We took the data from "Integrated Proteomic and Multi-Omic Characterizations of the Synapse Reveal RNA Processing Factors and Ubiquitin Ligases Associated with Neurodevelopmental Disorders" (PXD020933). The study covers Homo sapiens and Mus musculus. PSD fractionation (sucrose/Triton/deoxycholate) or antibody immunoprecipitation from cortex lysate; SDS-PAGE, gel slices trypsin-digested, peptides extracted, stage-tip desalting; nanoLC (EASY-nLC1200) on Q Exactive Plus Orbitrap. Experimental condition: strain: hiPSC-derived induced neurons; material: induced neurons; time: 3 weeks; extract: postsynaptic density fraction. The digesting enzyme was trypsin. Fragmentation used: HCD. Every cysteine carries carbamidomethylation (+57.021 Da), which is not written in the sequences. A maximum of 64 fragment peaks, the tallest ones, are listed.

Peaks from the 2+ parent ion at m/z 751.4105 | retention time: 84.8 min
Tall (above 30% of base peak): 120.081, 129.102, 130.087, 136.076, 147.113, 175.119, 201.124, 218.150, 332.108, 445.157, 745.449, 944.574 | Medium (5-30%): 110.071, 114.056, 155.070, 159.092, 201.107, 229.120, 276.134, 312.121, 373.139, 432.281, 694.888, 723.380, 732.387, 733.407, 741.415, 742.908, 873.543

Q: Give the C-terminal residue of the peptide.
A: The residue is lysine (K).

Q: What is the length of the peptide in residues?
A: Residues: 14.

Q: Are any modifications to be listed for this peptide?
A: Yes, the following: acetylation on the N-terminus.

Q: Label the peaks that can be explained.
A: 147.11 is y1, 218.15 is y2, 432.28 is y4, 745.45 is y7, 873.54 is y8, 944.57 is y9, 694.89 is y13 2+, 114.06 is b1, 445.16 is b4, 129.10 is y1-H2O, 130.09 is y1-NH3, 201.12 is y2-NH3, 312.12 is b3-H2O, 742.91 is precursor-NH3 2+, 229.12 is internal-DI, 332.11 is internal-SED

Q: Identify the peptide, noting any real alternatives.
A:
1. [Acetyl]-ASEDIAKLAETLAK, 0.99